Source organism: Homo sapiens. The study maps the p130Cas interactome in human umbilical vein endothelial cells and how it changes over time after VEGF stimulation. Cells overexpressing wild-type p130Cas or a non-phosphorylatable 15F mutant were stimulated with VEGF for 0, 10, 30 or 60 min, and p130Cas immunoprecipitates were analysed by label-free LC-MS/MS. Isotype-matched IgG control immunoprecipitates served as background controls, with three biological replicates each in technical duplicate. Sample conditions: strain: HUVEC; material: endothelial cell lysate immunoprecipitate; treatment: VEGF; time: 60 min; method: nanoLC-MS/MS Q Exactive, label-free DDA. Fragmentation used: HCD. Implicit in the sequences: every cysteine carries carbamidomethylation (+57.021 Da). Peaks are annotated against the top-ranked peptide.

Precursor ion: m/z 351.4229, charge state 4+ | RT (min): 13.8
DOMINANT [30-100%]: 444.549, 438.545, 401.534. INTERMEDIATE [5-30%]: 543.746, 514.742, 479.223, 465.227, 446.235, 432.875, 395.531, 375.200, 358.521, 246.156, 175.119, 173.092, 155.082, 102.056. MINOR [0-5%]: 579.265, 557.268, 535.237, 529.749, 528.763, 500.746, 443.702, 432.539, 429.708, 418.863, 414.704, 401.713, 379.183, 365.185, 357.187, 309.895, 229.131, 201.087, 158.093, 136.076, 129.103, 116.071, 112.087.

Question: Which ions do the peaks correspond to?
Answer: Imm-E = 102.056, Imm-R-NH3 = 112.087, y1-NH3 = 158.093, a2 = 173.092, y1 = 175.119, b2 = 201.087, y2-NH3 = 229.131, y2 = 246.156, y3-H2O = 357.187, y9+++ = 358.521, y3 = 375.200, b6++ = 379.183, y10+++ = 401.534, y7++ = 401.713, b7++ = 414.704, y11+++ = 444.549, y4 = 446.235, b8++ = 479.223, b9++ = 514.742, y9-NH3++ = 528.763, y5-H2O = 557.268, b10++ = 579.265

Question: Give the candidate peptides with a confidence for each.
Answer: AEERDRAEAEAR, probability 0.99

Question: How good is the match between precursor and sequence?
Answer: The calculated m/z comes out at 351.4222, for an error of +2.0 ppm.

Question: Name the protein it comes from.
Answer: Myosin-10 (MYH10, P35580), residues 1468 to 1479; it is shared, with other genes numbering 1.

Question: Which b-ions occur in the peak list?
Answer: b2, b6, b7, b8, b9 and b10.